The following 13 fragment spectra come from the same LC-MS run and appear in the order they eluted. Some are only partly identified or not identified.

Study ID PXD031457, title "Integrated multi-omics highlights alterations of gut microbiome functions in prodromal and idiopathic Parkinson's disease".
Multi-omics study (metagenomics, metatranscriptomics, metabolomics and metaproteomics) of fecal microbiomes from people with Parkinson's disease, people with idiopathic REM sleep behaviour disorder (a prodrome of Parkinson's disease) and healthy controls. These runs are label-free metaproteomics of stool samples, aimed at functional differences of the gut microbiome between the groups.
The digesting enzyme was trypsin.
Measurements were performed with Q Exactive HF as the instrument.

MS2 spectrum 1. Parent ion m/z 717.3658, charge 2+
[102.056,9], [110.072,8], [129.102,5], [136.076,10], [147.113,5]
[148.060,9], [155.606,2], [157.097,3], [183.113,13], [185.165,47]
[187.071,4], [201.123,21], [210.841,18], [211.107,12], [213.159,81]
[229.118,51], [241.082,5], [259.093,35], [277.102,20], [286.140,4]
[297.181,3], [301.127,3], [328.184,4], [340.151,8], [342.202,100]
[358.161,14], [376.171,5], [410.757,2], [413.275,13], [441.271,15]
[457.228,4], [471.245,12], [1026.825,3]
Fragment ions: none
Proposed sequence: no peptide assigned

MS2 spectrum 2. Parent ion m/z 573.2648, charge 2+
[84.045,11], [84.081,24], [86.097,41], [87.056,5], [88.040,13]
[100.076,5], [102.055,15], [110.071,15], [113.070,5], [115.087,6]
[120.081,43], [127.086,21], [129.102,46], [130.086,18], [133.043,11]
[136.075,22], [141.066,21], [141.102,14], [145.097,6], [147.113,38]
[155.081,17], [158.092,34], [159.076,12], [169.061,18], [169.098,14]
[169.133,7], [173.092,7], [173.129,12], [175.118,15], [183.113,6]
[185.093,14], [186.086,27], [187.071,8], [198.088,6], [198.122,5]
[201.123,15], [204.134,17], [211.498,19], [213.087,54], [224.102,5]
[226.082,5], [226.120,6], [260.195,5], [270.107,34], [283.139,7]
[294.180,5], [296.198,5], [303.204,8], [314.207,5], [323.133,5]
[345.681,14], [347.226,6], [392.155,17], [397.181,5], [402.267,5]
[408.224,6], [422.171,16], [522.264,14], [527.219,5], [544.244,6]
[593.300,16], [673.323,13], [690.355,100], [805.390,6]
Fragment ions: y1 +K (147.113) | y2 +F (294.180) | y3 +N (408.224) | y4 +N (522.264) | y5 +A (593.300) | y6 +P (690.355) | y6^2+ (345.681) | y7 +D (805.390) | b2 +EG (187.071) | y1-H2O (129.102) | y1-NH3 (130.086) | y6-NH3 (673.323) | b2-H2O (169.061) | b3-H2O (226.082) | b4-H2O (323.133) | a1 (102.055) | a2 (159.076) | internal-GPD (270.107) | internal-PAN (283.139) | internal-PANN (397.181) | internal-PANNF (544.244) | imm. E-H2O (84.045) | imm. K-NH3 (84.081) | imm. N (87.056) | imm. D (88.040) | imm. F (120.081)
Proposed sequence: EGGPDPANNFK, 99%
Calculated monoisotopic mass: 1144.5149 Da | Intensity explained: 49% | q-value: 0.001

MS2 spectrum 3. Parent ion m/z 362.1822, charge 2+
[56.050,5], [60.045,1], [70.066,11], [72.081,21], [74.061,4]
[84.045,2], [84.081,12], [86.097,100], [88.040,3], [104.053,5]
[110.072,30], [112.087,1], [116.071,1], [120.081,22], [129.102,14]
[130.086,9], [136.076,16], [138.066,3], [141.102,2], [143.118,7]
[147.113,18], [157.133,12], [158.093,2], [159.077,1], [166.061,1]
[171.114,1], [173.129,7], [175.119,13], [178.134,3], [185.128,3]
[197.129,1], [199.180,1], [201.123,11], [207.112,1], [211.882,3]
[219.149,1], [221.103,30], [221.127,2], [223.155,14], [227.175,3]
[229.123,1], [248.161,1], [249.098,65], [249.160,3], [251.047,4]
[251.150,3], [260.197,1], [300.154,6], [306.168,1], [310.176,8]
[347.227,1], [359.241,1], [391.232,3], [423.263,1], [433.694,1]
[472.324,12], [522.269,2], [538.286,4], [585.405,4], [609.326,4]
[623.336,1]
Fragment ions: none
Proposed sequence: none found

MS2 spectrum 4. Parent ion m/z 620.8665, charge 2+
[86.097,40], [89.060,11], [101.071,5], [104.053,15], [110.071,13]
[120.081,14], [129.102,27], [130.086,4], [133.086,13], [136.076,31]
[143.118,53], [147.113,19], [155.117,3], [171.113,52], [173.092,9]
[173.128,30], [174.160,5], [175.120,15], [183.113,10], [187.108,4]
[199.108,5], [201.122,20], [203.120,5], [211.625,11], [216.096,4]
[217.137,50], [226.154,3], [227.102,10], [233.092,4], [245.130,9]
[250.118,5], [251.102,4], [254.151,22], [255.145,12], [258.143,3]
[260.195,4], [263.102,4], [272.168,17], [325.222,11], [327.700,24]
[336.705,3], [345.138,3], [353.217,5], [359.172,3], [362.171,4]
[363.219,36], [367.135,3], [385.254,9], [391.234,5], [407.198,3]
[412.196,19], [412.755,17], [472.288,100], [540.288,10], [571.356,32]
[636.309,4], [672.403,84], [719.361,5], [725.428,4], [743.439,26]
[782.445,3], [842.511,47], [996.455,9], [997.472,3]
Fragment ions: none
Proposed sequence: none found

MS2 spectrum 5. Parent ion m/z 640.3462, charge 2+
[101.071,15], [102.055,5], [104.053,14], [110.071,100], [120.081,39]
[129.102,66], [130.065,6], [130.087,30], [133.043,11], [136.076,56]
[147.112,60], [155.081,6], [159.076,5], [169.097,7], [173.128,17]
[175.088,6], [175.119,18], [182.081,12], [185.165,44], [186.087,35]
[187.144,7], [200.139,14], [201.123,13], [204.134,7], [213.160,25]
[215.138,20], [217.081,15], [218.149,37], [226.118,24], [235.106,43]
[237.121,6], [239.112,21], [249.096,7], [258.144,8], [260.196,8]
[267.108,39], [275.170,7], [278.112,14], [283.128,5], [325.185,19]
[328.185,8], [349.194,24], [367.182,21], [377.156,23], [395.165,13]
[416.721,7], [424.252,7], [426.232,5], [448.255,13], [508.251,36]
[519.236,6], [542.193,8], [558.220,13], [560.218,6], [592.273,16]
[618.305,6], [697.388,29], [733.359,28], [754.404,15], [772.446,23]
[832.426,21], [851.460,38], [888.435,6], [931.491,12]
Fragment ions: y1 +K (147.112) | y2 +A (218.149) | y3 +M (349.194) | y4 +V (448.255) | y7 +PQV (772.446) | b2 +HE (267.108) | b3 +Q (395.165) | b4 +L (508.251) | b6 +PQ (733.359) | b6^2+ (367.182) | b7 +V (832.426) | b7^2+ (416.721) | b8 +V (931.491) | y1-H2O (129.102) | y1-NH3 (130.087) | y2-H2O (200.139) | y2-NH3 (201.123) | b2-H2O (249.096) | b3-H2O (377.156) | a2 (239.112) | internal-PQ (226.118) | internal-PQV (325.185) | internal-PQVV (424.252) | imm. Q (101.071) | imm. E (102.055) | imm. M (104.053) | imm. H (110.071)
Proposed sequence: HEQLPQVVMAK, 95%
Calculated monoisotopic mass: 1278.6754 Da | Intensity explained: 54% | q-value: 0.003

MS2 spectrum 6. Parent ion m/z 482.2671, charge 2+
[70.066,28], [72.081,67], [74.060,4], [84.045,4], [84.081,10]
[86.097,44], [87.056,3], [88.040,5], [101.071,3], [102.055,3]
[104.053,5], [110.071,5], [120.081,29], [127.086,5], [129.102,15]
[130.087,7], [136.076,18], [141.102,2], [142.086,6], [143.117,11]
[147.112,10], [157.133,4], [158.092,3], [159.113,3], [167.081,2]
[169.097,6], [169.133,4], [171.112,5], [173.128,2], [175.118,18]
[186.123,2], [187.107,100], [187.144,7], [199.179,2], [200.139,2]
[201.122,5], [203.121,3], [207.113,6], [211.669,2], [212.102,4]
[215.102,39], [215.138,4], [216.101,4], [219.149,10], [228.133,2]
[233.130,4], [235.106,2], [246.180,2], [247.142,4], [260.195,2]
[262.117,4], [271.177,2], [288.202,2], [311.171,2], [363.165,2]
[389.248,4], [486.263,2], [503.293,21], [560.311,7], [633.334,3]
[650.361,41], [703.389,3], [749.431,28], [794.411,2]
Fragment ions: y1 +R (175.118) | y2 +L (288.202) | y3 +T (389.248) | y4 +N (503.293) | y5 +F (650.361) | y6 +V (749.431) | b2 +DV (215.102) | y1-NH3 (158.092) | y2-NH3 (271.177) | y4-NH3 (486.263) | y5-NH3 (633.334) | a1 (88.040) | a2 (187.107) | internal-TL-CO (187.144) | internal-TL (215.138) | internal-NT (216.101) | internal-VF-CO (219.149) | internal-VF (247.142) | internal-FN (262.117) | internal-FNT (363.165) | imm. V (72.081) | imm. T (74.060) | imm. L/I (86.097) | imm. N (87.056) | imm. F (120.081)
Proposed sequence: DVVFNTLR, 98%
Calculated monoisotopic mass: 962.5185 Da | Intensity explained: 68% | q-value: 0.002

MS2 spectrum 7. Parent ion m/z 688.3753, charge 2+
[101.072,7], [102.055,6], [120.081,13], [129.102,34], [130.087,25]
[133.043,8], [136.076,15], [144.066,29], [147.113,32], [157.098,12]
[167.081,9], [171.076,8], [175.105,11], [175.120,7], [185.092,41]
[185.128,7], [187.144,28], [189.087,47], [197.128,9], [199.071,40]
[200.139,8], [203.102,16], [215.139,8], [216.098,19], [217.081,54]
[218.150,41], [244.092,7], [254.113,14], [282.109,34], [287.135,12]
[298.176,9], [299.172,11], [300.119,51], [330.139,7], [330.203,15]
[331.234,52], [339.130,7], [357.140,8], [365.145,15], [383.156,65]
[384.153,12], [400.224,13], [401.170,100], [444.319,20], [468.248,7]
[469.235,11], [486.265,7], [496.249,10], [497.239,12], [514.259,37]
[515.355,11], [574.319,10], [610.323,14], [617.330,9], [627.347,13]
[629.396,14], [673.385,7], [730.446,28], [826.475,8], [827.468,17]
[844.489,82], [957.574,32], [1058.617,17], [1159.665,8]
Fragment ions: none
Proposed sequence: no peptide assigned

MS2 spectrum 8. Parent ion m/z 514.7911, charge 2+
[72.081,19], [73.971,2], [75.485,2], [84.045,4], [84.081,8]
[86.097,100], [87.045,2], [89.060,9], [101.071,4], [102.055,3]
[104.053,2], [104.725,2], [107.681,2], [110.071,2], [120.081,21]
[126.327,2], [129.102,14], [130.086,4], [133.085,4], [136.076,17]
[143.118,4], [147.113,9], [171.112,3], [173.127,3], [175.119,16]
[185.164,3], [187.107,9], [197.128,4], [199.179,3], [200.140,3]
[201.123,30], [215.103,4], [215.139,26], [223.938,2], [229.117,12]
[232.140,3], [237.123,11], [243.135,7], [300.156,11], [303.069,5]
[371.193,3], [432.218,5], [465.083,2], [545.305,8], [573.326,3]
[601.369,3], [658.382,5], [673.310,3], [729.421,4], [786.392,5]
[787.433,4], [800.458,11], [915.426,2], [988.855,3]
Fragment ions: none
Proposed sequence: no peptide assigned

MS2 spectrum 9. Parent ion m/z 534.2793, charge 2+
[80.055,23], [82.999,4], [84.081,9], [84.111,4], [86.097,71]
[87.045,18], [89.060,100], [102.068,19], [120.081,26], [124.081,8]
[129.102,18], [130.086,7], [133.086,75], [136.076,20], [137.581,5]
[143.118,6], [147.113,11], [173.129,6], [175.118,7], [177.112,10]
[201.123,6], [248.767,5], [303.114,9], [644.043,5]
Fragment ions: none
Proposed sequence: not identified

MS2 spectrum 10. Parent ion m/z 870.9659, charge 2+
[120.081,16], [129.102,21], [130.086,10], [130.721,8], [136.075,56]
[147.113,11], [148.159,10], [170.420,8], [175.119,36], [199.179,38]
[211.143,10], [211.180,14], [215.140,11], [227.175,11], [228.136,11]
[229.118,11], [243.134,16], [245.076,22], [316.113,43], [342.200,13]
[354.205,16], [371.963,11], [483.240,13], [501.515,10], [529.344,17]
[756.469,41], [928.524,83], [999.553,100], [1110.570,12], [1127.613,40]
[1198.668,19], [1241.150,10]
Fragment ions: none
Proposed sequence: unassigned

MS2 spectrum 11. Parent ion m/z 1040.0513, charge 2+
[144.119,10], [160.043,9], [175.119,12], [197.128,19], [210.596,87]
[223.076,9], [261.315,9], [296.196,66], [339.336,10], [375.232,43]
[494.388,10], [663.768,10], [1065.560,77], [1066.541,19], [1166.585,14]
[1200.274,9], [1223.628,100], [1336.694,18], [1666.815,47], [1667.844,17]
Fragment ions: y1 +R (175.119) | y3 +LS (375.232) | y9 (1065.560) | y10 +T (1166.585) | y11 +G (1223.628) | y12 +I (1336.694) | y15 +SDQ (1666.815) | b2-H2O (197.128) | b3-H2O (296.196) | y15 M+1 (1667.844)
Proposed sequence: LTVVSDQIGTPTYTLDLSR, 90%
Calculated monoisotopic mass: 2078.0895 Da | Intensity explained: 69% | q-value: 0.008

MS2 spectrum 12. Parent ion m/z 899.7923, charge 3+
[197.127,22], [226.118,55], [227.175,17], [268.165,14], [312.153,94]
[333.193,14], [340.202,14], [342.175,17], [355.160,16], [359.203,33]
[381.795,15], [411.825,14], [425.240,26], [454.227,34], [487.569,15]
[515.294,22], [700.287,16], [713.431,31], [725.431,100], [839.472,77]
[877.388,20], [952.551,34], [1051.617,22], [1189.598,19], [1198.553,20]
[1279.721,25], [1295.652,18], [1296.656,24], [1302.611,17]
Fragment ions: none
Proposed sequence: unidentified

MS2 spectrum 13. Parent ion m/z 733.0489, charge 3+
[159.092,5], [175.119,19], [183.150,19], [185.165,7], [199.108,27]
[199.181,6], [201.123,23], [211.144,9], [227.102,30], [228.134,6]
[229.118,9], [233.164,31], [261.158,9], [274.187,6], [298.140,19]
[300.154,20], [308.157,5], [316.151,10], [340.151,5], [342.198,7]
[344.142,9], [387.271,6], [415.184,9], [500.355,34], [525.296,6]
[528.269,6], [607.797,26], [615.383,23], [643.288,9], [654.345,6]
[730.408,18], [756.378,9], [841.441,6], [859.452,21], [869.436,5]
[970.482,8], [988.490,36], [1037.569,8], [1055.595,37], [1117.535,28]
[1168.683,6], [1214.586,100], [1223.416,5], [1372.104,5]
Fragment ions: none
Proposed sequence: no peptide assigned